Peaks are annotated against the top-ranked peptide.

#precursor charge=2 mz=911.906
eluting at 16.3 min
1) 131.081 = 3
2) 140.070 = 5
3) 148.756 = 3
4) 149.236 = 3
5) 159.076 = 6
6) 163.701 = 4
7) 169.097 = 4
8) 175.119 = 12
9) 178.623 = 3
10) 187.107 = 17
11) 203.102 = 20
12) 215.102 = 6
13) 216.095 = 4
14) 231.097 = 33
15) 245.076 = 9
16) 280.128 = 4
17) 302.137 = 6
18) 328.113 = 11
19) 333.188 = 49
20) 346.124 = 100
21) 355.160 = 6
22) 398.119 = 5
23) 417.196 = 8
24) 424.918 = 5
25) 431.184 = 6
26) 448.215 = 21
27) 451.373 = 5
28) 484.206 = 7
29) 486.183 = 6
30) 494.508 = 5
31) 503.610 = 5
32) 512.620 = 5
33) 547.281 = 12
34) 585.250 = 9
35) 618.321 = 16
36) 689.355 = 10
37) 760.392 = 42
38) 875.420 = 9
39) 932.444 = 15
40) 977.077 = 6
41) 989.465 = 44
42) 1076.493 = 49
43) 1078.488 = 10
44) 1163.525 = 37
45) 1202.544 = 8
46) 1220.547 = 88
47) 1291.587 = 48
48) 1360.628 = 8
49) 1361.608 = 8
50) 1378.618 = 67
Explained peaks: 175.119 = y1 +R; 333.188 = y3 +SA; 448.215 = y4 +D; 547.281 = y5 +V; 618.321 = y6 +A; 689.355 = y7 +A; 760.392 = y8 +A; 875.420 = y9 +D; 932.444 = y10 +G; 989.465 = y11 +G; 1076.493 = y12 +S; 1163.525 = y13 +S; 1220.547 = y14 +G; 1291.587 = y15 +A; 1378.618 = y16 +S; 231.097 = b2 +TE; 346.124 = b3 +D; 431.184 = y4-NH3; 1202.544 = y14-H2O; 328.113 = b3-H2O; 585.250 = b6-H2O; 203.102 = a2; 131.081 = internal SA-CO; 159.076 = internal SA; 169.097 = internal VS-H2O; 187.107 = internal VS; 215.102 = internal DV; 216.095 = internal SAG; 245.076 = internal ED
Best match: TEDVSAGSSGGDAAAVDSAR (confidence 0.99)
PTMs: none | Elemental formula: C70H115N23O34 | Theoretical neutral mass: 1821.7977 Da | Intensity explained: 87% | Cleavages seen: 17 of 19 | Residues whose order the peaks leave open: T1-E2, S18-A19

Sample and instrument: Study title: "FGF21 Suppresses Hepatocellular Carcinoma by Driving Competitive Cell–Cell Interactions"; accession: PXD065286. The sample was sourced from Canis lupus familiaris. Recorded for this sample: strain: MDCK; material: cells; genotype: FLAG-tagged ASK1 stable expression with tetracycline-inducible Scrib shRNA; extract: biotin switch, anti-FLAG immunoprecipitation of ASK1, trypsin digest. Digestion protease: trypsin. Spectrometer: Q Exactive.